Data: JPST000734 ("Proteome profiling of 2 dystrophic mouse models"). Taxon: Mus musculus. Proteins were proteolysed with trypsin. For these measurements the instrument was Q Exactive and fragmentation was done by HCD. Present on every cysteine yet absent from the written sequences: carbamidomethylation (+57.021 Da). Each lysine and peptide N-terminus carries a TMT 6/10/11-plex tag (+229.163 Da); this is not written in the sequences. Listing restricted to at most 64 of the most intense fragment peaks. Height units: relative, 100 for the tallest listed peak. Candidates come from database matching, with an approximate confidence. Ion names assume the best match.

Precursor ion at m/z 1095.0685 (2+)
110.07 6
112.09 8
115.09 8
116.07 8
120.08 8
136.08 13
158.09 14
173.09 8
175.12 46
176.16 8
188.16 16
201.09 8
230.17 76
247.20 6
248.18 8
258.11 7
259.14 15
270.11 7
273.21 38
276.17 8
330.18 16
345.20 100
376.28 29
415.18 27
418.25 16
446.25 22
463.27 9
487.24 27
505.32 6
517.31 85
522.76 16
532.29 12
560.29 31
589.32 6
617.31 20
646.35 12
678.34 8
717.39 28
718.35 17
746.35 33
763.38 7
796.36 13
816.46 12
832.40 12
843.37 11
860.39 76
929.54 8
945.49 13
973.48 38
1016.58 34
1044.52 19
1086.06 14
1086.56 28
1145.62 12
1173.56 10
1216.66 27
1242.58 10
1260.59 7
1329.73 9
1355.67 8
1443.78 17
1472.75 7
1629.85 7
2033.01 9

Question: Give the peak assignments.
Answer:
175.12  y1 +R
276.17  y2 +T
517.31  y5 +GLA
646.35  y6 +E
717.39  y7 +A
816.46  y8 +V
929.54  y9 +L
1016.58  y10 +S
1145.62  y11 +E
1216.66  y12 +A
1329.73  y13 +I
1443.78  y14 +N
1629.85  y16 +GE
345.20  b1 +D
446.25  b2 +T
560.29  b3 +N
617.31  b4 +G
746.35  b5 +E
860.39  b6 +N
973.48  b7 +I
1044.52  b8 +A
1173.56  b9 +E
1260.59  b10 +S
1472.75  b12 +LV
158.09  y1-NH3
259.14  y2-NH3
330.18  y3-NH3
843.37  b6-NH3
1242.58  b10-H2O
1355.67  b11-H2O
418.25  a2
532.29  a3
589.32  a4
832.40  a6
945.49  a7
1086.06  prec-H2O²⁺
1086.56  prec-NH3²⁺
173.09  int. AT
201.09  int. AE
258.11  int. AEG
112.09  immonium R-NH3
230.17  cleaved tag

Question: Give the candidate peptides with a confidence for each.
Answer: DTNGENIAESLVAEGLATR
P(correct): 99%

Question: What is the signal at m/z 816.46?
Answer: The peak at m/z 816.46 belongs to y8, i.e. the last 8 residues (VAEGLATR), charge 1+.

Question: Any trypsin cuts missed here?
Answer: None were missed.

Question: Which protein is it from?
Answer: Staphylococcal nuclease domain-containing protein 1 (Snd1, Q78PY7), residues 117 to 135.

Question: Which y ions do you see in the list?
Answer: y1, y2, y5, y6, y7, y8, y9, y10, y11, y12, y13, y14 and y16.